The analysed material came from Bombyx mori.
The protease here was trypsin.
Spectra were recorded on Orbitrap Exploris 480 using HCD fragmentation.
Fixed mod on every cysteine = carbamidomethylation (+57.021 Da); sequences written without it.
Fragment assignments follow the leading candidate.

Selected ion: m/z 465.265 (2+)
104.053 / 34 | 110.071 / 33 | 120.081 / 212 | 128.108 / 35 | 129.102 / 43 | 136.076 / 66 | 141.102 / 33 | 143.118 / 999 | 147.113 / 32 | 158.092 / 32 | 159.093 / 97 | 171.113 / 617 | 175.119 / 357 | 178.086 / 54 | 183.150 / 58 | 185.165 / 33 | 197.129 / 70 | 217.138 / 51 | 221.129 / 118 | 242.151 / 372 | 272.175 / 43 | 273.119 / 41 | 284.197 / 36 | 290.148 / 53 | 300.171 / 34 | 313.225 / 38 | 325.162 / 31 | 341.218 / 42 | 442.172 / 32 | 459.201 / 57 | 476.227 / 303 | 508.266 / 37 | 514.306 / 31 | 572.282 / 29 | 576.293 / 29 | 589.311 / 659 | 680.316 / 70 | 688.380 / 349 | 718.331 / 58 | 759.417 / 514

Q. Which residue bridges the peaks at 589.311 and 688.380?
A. Observed difference: 99.069. Matching residue: valine (V). Residue mass: 99.068.

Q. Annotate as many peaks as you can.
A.
175.119,y1 +R
290.148,y2 +D
476.227,y3 +W
589.311,y4 +L
688.380,y5 +V
759.417,y6 +A
171.113,b2 +GL
242.151,b3 +A
341.218,b4 +V
158.092,y1-NH3
273.119,y2-NH3
459.201,y3-NH3
572.282,y4-NH3
143.118,a2
313.225,a4
272.175,int. LW-CO
284.197,int. LAV
300.171,int. LW
159.093,imm W

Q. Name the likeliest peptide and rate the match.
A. GLAVLWDR
Conf.: very high

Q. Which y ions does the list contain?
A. y1, y2, y3, y4, y5 and y6.

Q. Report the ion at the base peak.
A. The annotation at m/z 143.118 is a2, which stands for the first 2 residues (GL), charge 1+, minus CO.

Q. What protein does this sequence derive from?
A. Lethal giant larvae homologue 2 domain-containing protein (A0A8R2R4Y7), residues 236 to 243; number of other genes with the same peptide: 5.